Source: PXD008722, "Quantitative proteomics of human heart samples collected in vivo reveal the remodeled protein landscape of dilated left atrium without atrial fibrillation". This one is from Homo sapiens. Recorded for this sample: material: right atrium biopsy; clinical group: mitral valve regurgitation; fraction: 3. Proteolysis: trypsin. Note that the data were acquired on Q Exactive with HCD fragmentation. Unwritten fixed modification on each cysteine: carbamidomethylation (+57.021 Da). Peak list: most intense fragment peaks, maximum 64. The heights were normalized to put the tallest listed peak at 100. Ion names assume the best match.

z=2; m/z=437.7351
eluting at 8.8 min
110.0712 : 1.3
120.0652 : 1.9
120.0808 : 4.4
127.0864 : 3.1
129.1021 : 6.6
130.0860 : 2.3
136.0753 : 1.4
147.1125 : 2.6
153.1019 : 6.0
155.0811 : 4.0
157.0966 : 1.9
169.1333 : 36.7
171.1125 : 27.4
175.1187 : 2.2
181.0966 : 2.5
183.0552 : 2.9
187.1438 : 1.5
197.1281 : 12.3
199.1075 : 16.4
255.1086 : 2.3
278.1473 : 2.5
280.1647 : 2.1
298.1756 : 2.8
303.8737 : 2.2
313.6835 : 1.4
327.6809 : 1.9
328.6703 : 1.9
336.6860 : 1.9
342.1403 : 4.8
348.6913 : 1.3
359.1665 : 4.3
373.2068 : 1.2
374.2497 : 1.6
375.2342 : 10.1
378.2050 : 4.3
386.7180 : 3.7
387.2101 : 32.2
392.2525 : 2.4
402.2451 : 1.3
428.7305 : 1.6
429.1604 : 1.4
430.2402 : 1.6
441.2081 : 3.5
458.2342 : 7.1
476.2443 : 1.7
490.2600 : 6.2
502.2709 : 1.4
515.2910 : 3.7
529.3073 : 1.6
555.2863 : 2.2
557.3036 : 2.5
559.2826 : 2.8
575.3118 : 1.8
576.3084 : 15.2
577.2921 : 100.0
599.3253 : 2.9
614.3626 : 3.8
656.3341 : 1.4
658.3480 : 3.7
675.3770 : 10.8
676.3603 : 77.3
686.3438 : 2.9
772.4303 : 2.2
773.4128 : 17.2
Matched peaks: y1 = 120.0652; y3 = 375.2342; y4 = 490.2600; y5 = 577.2921; y6 = 676.3603; y7 = 773.4128; y7^2+ = 387.2101; b2 = 199.1075; b3 = 298.1756; b6 = 656.3341; b6^2+ = 328.6703; b7^2+ = 378.2050; y5-H2O = 559.2826; y6-H2O = 658.3480; b2-H2O = 181.0966; b3-H2O = 280.1647; a2 = 171.1125; parent-H2O^2+ = 428.7305; internal PV-CO = 169.1333; internal PV = 197.1281; internal SDR = 359.1665; internal VSDR = 458.2342; internal PVSDR = 555.2863
Peptide: TPVSDRVT
Confidence: 0.99
Monoisotopic mass: 873.4556 Da
Precursor mass error: +0.1 ppm
Matched intensity: 75%
Backbone bonds with an ion: 7 of 7
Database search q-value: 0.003
Species: Homo sapiens
Precursor neutral mass: 873.456 Da
Cleavage: one end was not made by the enzyme
Order not fixed by the main ion series: none